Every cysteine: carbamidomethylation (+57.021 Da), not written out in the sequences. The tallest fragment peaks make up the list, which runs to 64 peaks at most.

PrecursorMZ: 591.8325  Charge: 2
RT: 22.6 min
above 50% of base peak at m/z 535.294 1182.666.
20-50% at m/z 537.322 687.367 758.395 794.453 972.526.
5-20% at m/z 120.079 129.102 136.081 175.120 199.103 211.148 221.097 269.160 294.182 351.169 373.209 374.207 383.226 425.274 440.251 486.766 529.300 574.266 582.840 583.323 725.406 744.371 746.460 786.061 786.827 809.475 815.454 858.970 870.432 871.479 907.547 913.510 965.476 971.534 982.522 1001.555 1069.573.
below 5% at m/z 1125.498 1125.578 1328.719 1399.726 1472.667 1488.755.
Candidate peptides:
1. IPTLAIHFDR, high
PTMs: none
Elemental formula: C55H87N15O14
Calculated monoisotopic mass: 1181.6557 Da
Backbone bonds with an ion: 8 of 9
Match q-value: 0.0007
Observed mass: 1181.650 Da
Identified fragments: 120.08 (immonium F) | 175.12 (y1+) | 294.18 (b3-H2O+) | 425.27 (b4+) | 486.77 (y8++) | 535.29 (y9++) | 574.27 (y4+) | 582.84 (precursor-H2O++) | 583.32 (precursor-NH3++) | 687.37 (y5+) | 746.46 (b7+) | 758.40 (y6+) | 871.48 (y7+) | 972.53 (y8+) | 1069.57 (y9+) | 1182.67 (precursor+)

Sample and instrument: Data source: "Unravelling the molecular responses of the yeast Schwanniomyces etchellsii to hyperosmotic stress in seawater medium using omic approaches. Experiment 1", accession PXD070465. The sample: organism: Schwanniomyces etchellsii; strain: CECT 11406; material: yeast cells. Proteolytic enzyme: trypsin. Spectra were acquired on TripleTOF 6600+.